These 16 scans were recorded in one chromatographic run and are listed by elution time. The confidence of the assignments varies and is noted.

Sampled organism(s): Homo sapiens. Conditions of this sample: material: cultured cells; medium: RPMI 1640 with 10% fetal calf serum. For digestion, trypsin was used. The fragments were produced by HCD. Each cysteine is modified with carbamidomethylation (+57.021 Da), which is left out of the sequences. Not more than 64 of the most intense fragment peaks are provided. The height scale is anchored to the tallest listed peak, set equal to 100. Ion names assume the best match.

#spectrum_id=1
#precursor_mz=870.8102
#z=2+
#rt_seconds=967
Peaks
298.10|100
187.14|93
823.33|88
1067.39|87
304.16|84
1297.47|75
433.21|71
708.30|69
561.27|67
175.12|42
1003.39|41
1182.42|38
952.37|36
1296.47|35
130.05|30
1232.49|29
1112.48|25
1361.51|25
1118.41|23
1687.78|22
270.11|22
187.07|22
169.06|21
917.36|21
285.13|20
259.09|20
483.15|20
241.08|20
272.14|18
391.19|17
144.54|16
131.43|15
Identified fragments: y1 +R (175.12), y2 +E (304.16), y3 +E (433.21), y4 +Q (561.27), y5 +M(ox) (708.30), y6 +D (823.33), y7 +E (952.37), y8 +D (1067.39), y9 +D (1182.42), y10 +N (1296.47), b2 +EG (187.07), y8-CH4SO (1003.39), y11-CH4SO (1361.51), b2-H2O (169.06), b3-H2O (298.10), int EE-H2O (241.08), int EE (259.09)
Best hit: EGEENDDEDM(ox)QEER [0.99]
Modified residues: oxidation on M10 | Share of listed intensity explained: 66% | Protein: DNA-directed RNA polymerase I subunit RPA1 (POLR1A, O95602) | Order not shown by the fragments: E1-G2

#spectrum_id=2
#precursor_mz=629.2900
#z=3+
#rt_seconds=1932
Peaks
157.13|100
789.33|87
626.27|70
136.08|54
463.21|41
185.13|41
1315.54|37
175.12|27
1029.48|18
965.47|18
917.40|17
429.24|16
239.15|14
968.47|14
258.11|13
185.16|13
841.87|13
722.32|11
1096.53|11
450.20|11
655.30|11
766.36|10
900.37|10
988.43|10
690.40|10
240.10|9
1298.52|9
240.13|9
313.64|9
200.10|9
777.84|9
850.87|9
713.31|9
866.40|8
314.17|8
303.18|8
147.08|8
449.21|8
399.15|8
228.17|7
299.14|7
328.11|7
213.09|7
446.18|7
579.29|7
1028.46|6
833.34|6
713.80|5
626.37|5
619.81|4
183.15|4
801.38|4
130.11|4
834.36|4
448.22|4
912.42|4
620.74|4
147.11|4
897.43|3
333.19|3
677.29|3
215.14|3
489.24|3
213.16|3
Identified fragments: y1 +R (175.12), y2 +Q (303.18), y3 +C (463.21), y4 +Y (626.27), y4^2+ (313.64), y5 +Y (789.33), y6 +Q (917.40), y7 +A (988.43), y10 +PDD (1315.54), y11^2+ +K (722.32), y13^2+ +EQ (850.87), b2 +AL (185.13), b3 +E (314.17), b8 (897.43), b8^2+ (449.21), b9 +A (968.47), b10 +Q (1096.53), y3-NH3 (446.18), y6-NH3 (900.37), y10-NH3 (1298.52), y11-H2O^2+ (713.31), y11-NH3^2+ (713.80), y12-NH3^2+ (777.84), y13-H2O^2+ (841.87), a2 (157.13), int AQ (200.10), int PD (213.09), int EQ-H2O (240.10), int EQ (258.11), int PDD (328.11), int PDDA (399.15), imm. Y (136.08)
Best hit: ALEQKPDDAQYYCQR selected as M+1 [0.90]
Modified residues: only the fixed ones | Share of listed intensity explained: 74% | Protein: Protein SGT1 homolog (SUGT1, Q9Y2Z0) | Order not shown by the fragments: A1-L2, P6-D8

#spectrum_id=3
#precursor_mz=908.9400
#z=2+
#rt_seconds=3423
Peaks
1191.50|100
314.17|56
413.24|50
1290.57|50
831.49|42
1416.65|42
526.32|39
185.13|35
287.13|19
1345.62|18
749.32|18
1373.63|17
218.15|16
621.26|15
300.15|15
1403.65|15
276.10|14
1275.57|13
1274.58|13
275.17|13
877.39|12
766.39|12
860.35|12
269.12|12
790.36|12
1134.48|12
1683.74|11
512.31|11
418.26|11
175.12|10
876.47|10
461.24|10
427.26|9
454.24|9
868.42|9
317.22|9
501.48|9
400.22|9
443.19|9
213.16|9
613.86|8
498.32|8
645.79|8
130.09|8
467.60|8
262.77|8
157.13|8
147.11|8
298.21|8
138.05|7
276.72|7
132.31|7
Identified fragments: y1 +K (147.11), y2 +A (218.15), y4 +QD (461.24), y5 +C (621.26), y6 +Q (749.32), y9 +EQQ (1134.48), y10 +G (1191.50), y11 +V (1290.57), y11^2+ (645.79), y12 +L (1403.65), b2 +LA (185.13), b3 +E (314.17), b4 +V (413.24), b5 +L (526.32), y1-NH3 (130.09), y7-NH3 (860.35), a2 (157.13), int VL (213.16), int AEV (300.15)
Best hit: LAEVLVGEQQQCQDAK selected as M+1 [0.90]
Modified residues: only the fixed ones | Share of listed intensity explained: 54% | Protein: HAUS augmin-like complex subunit 4 (HAUS4, Q9H6D7) | Order not shown by the fragments: L1-A2, E8-Q10, Q13-D14

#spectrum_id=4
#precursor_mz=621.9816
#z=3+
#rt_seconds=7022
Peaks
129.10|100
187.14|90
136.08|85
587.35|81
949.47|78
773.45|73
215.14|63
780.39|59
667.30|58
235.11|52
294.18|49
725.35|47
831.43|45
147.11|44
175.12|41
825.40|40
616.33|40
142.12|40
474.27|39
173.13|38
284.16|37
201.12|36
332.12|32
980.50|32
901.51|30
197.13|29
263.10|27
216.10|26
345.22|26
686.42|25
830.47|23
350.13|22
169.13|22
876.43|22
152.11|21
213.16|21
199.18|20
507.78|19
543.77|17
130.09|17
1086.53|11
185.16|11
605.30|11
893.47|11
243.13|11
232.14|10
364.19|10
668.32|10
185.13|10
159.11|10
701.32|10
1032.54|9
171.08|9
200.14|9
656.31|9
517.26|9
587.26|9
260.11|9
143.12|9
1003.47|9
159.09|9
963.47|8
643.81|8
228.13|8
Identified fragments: y1 +R (175.12), y2 +G (232.14), y3 +L (345.22), y4 +E (474.27), y5 +I (587.35), y5^2+ (294.18), y6 +V (686.42), y7 +S (773.45), y8 +Q (901.51), y9 +M (1032.54), b5 (517.26), b6 +V (616.33), b8 +SQ (831.43)
Best hit: KTESAVSQMQSVIELGR selected as M+1 [0.80]; or KTESAVSQ(deam)MQSVIELGR [0.05]
The 1 Da shift has two readings: isotope or deamidation.
Protein: Isoleucine--tRNA ligase, cytoplasmic (IARS1, P41252)

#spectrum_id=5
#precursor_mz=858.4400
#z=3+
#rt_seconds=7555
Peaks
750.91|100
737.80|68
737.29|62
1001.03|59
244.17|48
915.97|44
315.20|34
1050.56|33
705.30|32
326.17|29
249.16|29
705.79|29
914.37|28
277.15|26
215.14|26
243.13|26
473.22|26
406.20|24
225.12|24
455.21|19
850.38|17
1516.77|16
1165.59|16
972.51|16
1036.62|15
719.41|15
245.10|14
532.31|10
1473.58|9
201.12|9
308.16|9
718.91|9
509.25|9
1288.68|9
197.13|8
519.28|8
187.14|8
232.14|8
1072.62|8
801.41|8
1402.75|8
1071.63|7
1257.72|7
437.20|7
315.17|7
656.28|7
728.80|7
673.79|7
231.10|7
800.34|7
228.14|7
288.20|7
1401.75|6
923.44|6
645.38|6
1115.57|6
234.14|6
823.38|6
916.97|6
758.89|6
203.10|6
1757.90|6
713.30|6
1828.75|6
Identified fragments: y2 +PK (244.17), y3 +A (315.20), y12 (1288.68), y13 +L (1401.75), y14 +D (1516.77), y14^2+ (758.89), y17^2+ +TNV (915.97), y18^2+ +I (972.51), y19^2+ +G (1001.03), y20^2+ +V (1050.56), b22^2+ (1165.59), y5-H2O^2+ (249.16), int TNV (315.17), y13 M+1 (1402.75)
Best hit: (carb)-ISTEVGITNVDLSTVDKDQSIAPK [0.90]
Modified residues: carbamylation on the N-terminus | Share of listed intensity explained: 29% | Protein: Dolichyl-diphosphooligosaccharide--protein glycosyltransferase subunit 2 (RPN2, P04844) | Order not shown by the fragments: I1-E4, T8-V10, S13-I21, P23-K24

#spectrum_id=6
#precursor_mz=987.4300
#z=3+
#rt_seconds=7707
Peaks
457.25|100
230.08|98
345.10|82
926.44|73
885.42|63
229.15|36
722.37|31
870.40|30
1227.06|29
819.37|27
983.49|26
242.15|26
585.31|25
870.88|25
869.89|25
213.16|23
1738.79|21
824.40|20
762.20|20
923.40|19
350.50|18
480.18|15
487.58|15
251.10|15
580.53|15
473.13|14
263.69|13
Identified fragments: y4 (457.25), y5 +Q (585.31), y6 +H (722.37), y7 +Y (885.42), y13^2+ (819.37), y14 +T (1738.79), y14^2+ (869.89), y15^2+ +L (926.44), b2 +ND (230.08), b3 +D (345.10)
Best hit: NDDYDNEEILTYEEMSLYHQPANR selected as M+1 [0.85]; or anything else [0.15]
Modified residues: none | Share of listed intensity explained: 60% | Protein: Protein PALS1 (PALS1, Q8N3R9) | Order not shown by the fragments: N1-D2, Y4-I9, Y12-L17, P21-R24

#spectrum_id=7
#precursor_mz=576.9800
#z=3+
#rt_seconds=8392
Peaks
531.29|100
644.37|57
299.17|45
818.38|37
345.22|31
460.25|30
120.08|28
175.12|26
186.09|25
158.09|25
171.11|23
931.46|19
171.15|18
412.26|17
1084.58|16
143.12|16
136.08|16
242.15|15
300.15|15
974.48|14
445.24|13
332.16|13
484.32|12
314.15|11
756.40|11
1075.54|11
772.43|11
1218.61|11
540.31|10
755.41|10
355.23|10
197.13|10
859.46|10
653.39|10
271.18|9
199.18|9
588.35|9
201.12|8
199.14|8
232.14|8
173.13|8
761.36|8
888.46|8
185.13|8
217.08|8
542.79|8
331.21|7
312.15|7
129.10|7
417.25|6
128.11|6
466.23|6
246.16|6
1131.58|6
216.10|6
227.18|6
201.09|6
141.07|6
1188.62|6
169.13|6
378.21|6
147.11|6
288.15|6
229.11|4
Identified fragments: y1 +R (175.12), y2 +A (246.16), y3 +V (345.22), y4 +D (460.25), y5 +A (531.29), y6 +I (644.37), y7 +Q (772.43), y8 +S (859.46), y10 +TD (1075.54), y11 +L (1188.62), b2 +NA (186.09), b3 +L (299.17), b4 +L (412.26), b5 +Q (540.31), b6 +L (653.39), a2 (158.09), a3 (271.18), int VA-CO (143.12), int VA (171.11), int AL (185.13), int LL-CO (199.18), int SQ (216.10), int TD (217.08), int LL (227.18), int LQ (242.15), int LLQ (355.23)
Best hit: NALLQLTDSQIADVAR selected as M+1 [0.90]
Modified residues: none | Share of listed intensity explained: 57% | Protein: U5 small nuclear ribonucleoprotein 200 kDa helicase (SNRNP200, O75643) | Order not shown by the fragments: N1-A2, T7-D8

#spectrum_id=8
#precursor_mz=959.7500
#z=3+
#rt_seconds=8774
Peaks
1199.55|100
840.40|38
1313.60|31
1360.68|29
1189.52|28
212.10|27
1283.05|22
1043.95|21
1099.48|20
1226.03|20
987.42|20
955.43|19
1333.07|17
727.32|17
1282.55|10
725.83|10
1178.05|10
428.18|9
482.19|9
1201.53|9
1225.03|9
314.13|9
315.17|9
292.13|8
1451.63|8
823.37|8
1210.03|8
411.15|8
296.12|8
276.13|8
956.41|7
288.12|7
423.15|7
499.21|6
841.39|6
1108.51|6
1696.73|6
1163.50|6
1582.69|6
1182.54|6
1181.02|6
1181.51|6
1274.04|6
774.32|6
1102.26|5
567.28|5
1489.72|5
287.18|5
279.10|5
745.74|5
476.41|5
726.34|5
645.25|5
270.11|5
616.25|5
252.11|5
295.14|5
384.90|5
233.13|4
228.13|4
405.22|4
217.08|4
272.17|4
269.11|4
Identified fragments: y5 (567.28), y6 +C (727.32), y7 +I (840.40), y8 +D (955.43), y10 +PF (1199.55), y11 +N (1313.60), y12^2+ +H (725.83), y14 +DM (1696.73), y16^2+ +NY (987.42), y17^2+ +L (1043.95), y19^2+ +YQ (1189.52), y20^2+ +A (1225.03), y21^2+ +D (1282.55), y22^2+ +T (1333.07), b2 +NP (212.10), b4 +TD (428.18), b5 +A (499.21), y7-NH3 (823.37), y10-NH3 (1182.54), y18-NH3^2+ (1099.48), y19-NH3^2+ (1181.02), y21-NH3^2+ (1274.04), b3-H2O (295.14), b3-NH3 (296.12), b4-NH3 (411.15), b5-NH3 (482.19), b6-NH3 (645.25), b10-NH3 (1163.50), int TD (217.08), int LN (228.13), int HN (252.11), int MH (269.11), int TDA-H2O (270.11), int YD (279.10), int TDA (288.12), int YQ (292.13), int PTD (314.13), y21^2+ M+1 (1283.05)
Best hit: NPTDAYQLNYDMHNPFDICAASYR selected as M+1 [0.90]
Modified residues: only the fixed ones | Share of listed intensity explained: 73% | Protein: Coatomer subunit alpha (COPA, P53621) | Order not shown by the fragments: N1-P2, Y6-Q7, N9-Y10, D11-M12, P15-F16, A20-R24

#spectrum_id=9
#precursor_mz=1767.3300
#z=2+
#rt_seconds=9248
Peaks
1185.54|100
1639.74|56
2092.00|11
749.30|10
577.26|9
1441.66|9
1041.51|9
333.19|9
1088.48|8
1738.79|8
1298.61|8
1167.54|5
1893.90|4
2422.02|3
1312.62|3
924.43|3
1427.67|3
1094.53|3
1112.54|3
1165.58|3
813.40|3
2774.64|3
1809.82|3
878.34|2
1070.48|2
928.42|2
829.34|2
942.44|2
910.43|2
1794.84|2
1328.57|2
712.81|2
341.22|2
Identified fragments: y3 +ASR (333.19), y5 +ED (577.26), y7 +GD (749.30), y8 +E (878.34), y10 +PL (1088.48), y11 +P (1185.54), y12 +I (1298.61), y13 +E (1427.67), y15 +PD (1639.74), y16 +V (1738.79), y17 +A (1809.82), y20 +PNA (2092.00), b4 (341.22), b8 (813.40), b9 +E (942.44), b10 +V (1041.51), b11 +A (1112.54), b13 +AE (1312.62), b14 +E (1441.66), b18 (1794.84), b19 +V (1893.90), y10-H2O (1070.48), y11-H2O (1167.54), b9-H2O (924.43), b11-H2O (1094.53), b12-H2O (1165.58)
Best hit: LGLGIDEDEVAAEEPNAAVPDEIPPLEGDEDASR selected as M+1 [0.90]
Modified residues: none | Share of listed intensity explained: 95% | Protein: Heat shock protein HSP 90-beta (HSP90AB1, P08238) | Order not shown by the fragments: L1-G4, I5-D8, A12-E13, P15-A17, P20-D21, P25-L26, G28-D29, E30-D31, A32-R34

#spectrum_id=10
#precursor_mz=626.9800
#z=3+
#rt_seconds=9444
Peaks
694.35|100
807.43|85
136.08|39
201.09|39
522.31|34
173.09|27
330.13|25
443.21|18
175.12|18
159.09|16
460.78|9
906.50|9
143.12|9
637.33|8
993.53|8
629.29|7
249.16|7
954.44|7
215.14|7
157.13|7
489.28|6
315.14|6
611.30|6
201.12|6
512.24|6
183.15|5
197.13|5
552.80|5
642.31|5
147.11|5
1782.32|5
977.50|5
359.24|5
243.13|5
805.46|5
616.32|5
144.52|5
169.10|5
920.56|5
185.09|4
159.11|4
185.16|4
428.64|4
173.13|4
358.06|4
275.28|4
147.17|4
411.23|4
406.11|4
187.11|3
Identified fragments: y1 +R (175.12), y3 +LA (359.24), y4 +Y (522.31), y5 +D (637.33), y6 +G (694.35), y7 +I (807.43), y8 +V (906.50), y9 +S (993.53), b2 +AE (201.09), b3 +E (330.13), b4 +I (443.21), b5 +W (629.29), y10-NH3^2+ (552.80), a2 (173.09), int SV-CO (159.11), int SV-H2O (169.10), int SV (187.11), int EI-CO (215.14), int EI (243.13), imm. Y (136.08), imm. W (159.09)
Best hit: AEEIWQ(deam)QSVIGDYLAR [0.45]; or AEEIWQQ(deam)SVIGDYLAR [0.35]; or AEEIWQQSVIGDYLAR selected as M+1 [0.20]
Protein: Nucleolar transcription factor 1 (UBTF, P17480)

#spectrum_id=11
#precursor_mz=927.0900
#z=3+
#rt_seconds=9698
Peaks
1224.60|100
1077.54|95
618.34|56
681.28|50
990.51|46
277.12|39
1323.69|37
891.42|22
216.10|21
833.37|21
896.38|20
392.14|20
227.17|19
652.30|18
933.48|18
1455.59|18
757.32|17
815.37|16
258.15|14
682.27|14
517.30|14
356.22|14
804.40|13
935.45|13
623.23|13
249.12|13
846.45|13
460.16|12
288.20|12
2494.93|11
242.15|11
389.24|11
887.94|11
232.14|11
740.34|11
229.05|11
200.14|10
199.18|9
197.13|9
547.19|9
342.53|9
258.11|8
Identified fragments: y3 +LEK (389.24), y4 +Q (517.30), y5 +T (618.34), y7 +DI (846.45), y8 +S (933.48), y9 +G (990.51), y10 +S (1077.54), y11 +F (1224.60), y12 +V (1323.69), b2 +FE (277.12), b3 +D (392.14), b5 +FL (652.30), b7 +ED (896.38), b12 (1455.59), y2-H2O (258.15), a2 (249.12), int SQ (216.10), int QL (242.15), int QE (258.11), int EDSQ (460.16)
Best hit: FEDFLEDSQESQVFSGSDITQLEK selected as M+1 [0.85]; or anything else [0.15]
Modified residues: none | Share of listed intensity explained: 64% | Protein: Dystonin (DST, Q03001) | Order not shown by the fragments: F1-E2, F4-L5, E6-D7, S8-Q12, D18-I19, L22-K24

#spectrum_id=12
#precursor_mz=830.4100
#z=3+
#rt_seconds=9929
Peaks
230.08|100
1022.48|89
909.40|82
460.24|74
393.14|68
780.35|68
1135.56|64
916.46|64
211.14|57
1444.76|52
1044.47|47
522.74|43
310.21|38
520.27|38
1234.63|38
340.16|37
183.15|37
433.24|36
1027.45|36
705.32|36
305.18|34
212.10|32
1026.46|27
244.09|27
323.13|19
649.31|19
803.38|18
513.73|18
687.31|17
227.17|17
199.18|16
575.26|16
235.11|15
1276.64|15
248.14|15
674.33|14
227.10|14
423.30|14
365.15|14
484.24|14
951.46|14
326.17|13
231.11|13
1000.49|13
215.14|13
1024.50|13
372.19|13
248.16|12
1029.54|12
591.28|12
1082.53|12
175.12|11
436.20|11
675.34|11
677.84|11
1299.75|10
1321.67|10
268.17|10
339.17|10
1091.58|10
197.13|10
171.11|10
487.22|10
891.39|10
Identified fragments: y3 +SAK (305.18), y5 +GA (433.24), y6 +S (520.27), y7 +E (649.31), y8 +M (780.35), y9 +E (909.40), y10 +L (1022.48), y11 +I (1135.56), y12 +V (1234.63), y14 +PL (1444.76), b5 (591.28), b6 +N (705.32), b9 +PNQ (1044.47), y9-H2O (891.39), b3-NH3 (372.19), b4-NH3 (487.22), b6-H2O (687.31), b9-H2O (1026.46), b9-NH3 (1027.45), a2 (248.14), int PL-CO (183.15), int IL-CO (199.18), int PL (211.14), int NP (212.10), int IL (227.17), int PLV (310.21), int PNQ (340.16), int PLVI (423.30)
Best hit: QFIDSNPNQPLVILEMESGASAK selected as M+1 [0.90]
Modified residues: none | Share of listed intensity explained: 56% | Protein: Alanine--tRNA ligase, cytoplasmic (AARS1, P49588) | Order not shown by the fragments: Q1-S5, P7-Q9, P10-L11, G19-A20, S21-K23

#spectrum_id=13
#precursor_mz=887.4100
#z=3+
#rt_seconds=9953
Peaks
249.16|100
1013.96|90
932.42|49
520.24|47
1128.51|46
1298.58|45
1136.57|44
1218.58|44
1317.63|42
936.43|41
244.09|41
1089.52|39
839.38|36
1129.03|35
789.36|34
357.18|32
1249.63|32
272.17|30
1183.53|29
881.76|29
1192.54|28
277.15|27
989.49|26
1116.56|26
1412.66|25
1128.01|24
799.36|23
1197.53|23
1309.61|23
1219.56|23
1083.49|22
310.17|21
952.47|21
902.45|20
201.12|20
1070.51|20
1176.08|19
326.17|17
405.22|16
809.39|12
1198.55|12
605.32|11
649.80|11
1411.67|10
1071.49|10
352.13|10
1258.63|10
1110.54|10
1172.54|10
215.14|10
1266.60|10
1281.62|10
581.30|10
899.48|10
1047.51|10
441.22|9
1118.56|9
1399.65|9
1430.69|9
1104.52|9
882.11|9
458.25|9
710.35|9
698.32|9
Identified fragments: y5 (581.30), y6 +E (710.35), y7 +E (839.38), y8 +L (952.47), y9 +H (1089.52), y10 +E (1218.58), y11 +V (1317.63), y16^2+ (932.42), y17^2+ +Y (1013.96), y18^2+ +I (1070.51), y19^2+ +D (1128.01), b2 +YI (277.15), b3 +Q (405.22), b4 +D (520.24), b18^2+ (1083.49), y20-NH3^2+ (1183.53), a2 (249.16), int QD (244.09), int IQD (357.18), y19^2+ M+1 (1128.51)
Best hit: YIQDIYSCGEIVEHLEESTAFR selected as M+1 [0.85]; or YIQ(deam)DIYSCGEIVEHLEESTAFR [0.05]
The 1 Da shift has two readings: isotope or deamidation.
Modified residues: only the fixed ones | Share of listed intensity explained: 48% | Protein: Cell division cycle protein 23 homolog (CDC23, Q9UJX2) | Order not shown by the fragments: Y1-I2, S7-I11, T19-R22

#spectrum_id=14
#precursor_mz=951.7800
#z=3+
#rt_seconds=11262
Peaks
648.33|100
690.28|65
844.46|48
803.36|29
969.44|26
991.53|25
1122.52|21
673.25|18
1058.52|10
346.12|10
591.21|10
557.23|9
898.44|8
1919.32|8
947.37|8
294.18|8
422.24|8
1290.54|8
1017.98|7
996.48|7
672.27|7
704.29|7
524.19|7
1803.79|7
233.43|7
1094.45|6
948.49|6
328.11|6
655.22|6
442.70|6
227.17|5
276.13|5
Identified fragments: y2 +FK (294.18), y3 +Q (422.24), y5 +PE (648.33), y7 +PV (844.46), y8 +F (991.53), y17^2+ (969.44), b3 +(ac)-SSE (346.12), b5 +MN (591.21), b6 +V (690.28), b7 +L (803.36), b3-H2O (328.11), b6-H2O (672.27), b6-NH3 (673.25), b8-H2O (898.44), b9-NH3 (996.48), int LI (227.17), int QF (276.13)
Best hit: (ac)-SSEMNVLIPTEGGDFNEFPVPEQFK [0.90]
Modified residues: acetylation on the N-terminus | Share of listed intensity explained: 76% | Protein: Adenylyl cyclase-associated protein 1 (CAP1, Q01518) | Order not shown by the fragments: S1-E3, M4-N5, P9-E17, P19-V20, P21-E22, F24-K25

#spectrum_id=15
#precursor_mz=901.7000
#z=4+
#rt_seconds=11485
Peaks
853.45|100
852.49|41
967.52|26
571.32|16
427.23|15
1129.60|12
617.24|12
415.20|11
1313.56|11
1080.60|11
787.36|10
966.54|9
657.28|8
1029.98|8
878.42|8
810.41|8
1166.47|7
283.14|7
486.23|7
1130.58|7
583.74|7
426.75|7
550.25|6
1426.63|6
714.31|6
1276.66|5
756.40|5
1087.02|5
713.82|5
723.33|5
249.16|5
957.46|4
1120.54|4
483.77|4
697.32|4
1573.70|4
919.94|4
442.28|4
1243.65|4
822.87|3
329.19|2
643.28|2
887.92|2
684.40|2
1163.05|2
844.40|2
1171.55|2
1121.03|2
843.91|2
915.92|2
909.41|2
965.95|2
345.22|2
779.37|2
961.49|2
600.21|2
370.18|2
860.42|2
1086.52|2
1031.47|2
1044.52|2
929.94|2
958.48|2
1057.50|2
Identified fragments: y3 +GPR (329.19), y4 +L (442.28), y5 +E (571.32), y6 +L (684.40), y8 +PA (852.49), y8^2+ (426.75), y9 +D (967.52), y10 +L (1080.60), b3 +DLW (415.20), b4 +A (486.23), b17^2+ (909.41), b18^2+ +L (965.95), b19^2+ +Q (1029.98), b20^2+ +L (1086.52), b21-H2O^2+ (1121.03), b22-H2O^2+ (1171.55), b20^2+ M+1 (1087.02)
Best hit: DLWAPAADTHEGHITSDLQLSTYLDPALELGPR selected as M+1 [0.90]
Modified residues: none | Share of listed intensity explained: 31% | Protein: V-type proton ATPase subunit S1 (ATP6AP1, Q15904) | Order not shown by the fragments: D1-W3, P5-D17, S21-Y23, P26-A27, G31-R33

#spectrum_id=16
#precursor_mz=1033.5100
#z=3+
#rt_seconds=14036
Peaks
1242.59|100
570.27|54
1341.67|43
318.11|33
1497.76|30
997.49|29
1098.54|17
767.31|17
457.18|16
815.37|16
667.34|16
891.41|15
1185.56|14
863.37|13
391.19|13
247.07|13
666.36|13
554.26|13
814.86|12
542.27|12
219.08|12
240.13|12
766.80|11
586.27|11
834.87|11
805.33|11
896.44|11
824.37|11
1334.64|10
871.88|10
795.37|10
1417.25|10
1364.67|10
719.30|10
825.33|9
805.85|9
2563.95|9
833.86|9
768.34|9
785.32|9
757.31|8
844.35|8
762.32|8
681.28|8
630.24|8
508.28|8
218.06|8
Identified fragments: y3 +TDR (391.19), y4 +Y (554.26), y5 +L (667.34), y7 +TQ (896.44), y8 +T (997.49), y9 +T (1098.54), y10 +S (1185.56), y11 +G (1242.59), y12 +V (1341.67), y14 +GV (1497.76), b2 +GC (218.06), b5 +PAA (457.18), b6 +L (570.27), a6 (542.27), int PAA (240.13)
Best hit: GCPAALPLSN(deam)LYETLGVVGSTTTQLYTDR [0.75]; or GCPAALPLSNLYETLGVVGSTTTQLYTDR selected as M+1 [0.15]
The 1 Da shift has two readings: isotope or deamidation.
Protein: Transforming growth factor-beta-induced protein ig-h3 (TGFBI, Q15582)